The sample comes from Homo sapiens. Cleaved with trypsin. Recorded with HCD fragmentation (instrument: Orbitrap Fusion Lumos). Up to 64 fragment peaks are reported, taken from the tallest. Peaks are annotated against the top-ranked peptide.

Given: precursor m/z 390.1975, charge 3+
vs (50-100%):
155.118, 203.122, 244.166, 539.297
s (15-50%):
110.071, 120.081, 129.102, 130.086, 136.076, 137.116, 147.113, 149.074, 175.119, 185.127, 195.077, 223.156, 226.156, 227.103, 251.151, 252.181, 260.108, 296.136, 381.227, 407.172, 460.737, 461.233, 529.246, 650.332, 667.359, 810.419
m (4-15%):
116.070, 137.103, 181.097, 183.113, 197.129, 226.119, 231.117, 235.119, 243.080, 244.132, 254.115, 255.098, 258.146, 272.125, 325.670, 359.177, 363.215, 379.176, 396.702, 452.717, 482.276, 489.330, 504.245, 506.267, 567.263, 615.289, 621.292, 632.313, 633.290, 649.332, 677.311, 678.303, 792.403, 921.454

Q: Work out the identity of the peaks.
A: 110.071 imm(H); 129.102 y1-H2O; 130.086 y1-NH3; 147.113 y1; 203.122 a2; 226.156 y2-H2O; 231.117 b2; 235.119 int HP; 244.132 int QE(+14.02)-CO; 244.166 y2; 254.115 int QE(+14.02)-H2O; 260.108 int MQ; 272.125 int QE(+14.02); 296.136 int GTH; 325.670 y6-NH3 2+; 359.177 b3; 363.215 y3-H2O; 381.227 y3; 396.702 y7-H2O 2+; 460.737 y8-H2O 2+; 461.233 y8-NH3 2+; 482.276 y4; 539.297 y5; 649.332 y6-H2O; 650.332 y6-NH3; 667.359 y6; 792.403 y7-H2O; 810.419 y7; 921.454 y8-NH3

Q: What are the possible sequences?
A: VMQE(+14.02)QGTHPK (prob. 0.90)